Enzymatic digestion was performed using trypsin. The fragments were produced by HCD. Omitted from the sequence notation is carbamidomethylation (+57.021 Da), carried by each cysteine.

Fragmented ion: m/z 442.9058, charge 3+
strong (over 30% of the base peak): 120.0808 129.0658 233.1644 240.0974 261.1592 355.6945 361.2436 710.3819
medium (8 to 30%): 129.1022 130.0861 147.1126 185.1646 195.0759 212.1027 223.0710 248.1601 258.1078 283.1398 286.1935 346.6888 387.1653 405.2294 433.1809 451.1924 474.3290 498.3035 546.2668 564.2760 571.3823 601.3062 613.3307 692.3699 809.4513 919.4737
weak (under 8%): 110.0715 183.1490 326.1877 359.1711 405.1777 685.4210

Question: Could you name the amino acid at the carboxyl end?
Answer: K (lysine).

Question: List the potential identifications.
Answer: EQFLVPDHTIK (99%)

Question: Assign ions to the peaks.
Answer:
m/z 110.0715: immonium H
m/z 120.0808: immonium F
m/z 129.1022: y(1)-18
m/z 130.0861: y(1)-17
m/z 147.1126: y(1)
m/z 233.1644: internal FL-28
m/z 240.0974: b(2)-18
m/z 258.1078: b(2)
m/z 261.1592: internal FL
m/z 346.6888: y(6)-18^2
m/z 355.6945: y(6)^2
m/z 361.2436: y(3)
m/z 387.1653: b(3)-18
m/z 405.1777: b(3)
m/z 405.2294: y(7)^2
m/z 451.1924: internal PDHT
m/z 498.3035: y(4)
m/z 564.2760: internal PDHTI
m/z 613.3307: y(5)
m/z 692.3699: y(6)-18
m/z 710.3819: y(6)
m/z 809.4513: y(7)

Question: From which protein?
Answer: Glucose-induced degradation protein 4 homolog (GID4, Q8IVV7), residues 237 to 247.